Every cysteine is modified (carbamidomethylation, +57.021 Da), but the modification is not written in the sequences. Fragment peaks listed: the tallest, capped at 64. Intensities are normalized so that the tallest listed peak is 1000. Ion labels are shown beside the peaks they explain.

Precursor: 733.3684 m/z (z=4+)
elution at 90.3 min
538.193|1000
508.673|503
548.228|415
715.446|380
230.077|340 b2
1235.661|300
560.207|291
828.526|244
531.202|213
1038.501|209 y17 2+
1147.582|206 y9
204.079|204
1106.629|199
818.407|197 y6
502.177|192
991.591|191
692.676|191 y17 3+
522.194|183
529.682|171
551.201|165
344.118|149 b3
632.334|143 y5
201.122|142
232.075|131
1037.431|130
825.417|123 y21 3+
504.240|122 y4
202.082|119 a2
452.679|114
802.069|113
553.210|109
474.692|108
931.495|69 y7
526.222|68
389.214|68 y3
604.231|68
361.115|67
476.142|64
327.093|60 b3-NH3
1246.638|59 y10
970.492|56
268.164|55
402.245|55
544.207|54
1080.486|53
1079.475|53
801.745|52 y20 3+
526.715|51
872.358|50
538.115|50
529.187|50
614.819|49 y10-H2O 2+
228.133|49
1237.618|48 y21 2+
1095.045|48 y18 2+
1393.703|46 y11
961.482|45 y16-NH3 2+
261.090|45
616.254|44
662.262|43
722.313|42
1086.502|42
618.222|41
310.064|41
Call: NDNIATLLHQSSDKFVSELWKDVDR - 99%
Calculated monoisotopic mass: 2929.4570 Da
Mass error: -4.3 ppm
Bonds covered: 14 of 24
Organism: Homo sapiens
Stretches of unproven order: N1-D2, T6-L7, H9-K14, S17-E18, V23-R25

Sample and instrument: The sample was sourced from Homo sapiens. Experimental condition: clinical group: rheumatoid arthritis; material: CD4+ T cells; method: LC-MS/MS Q Exactive. The peptide ions were fragmented by HCD.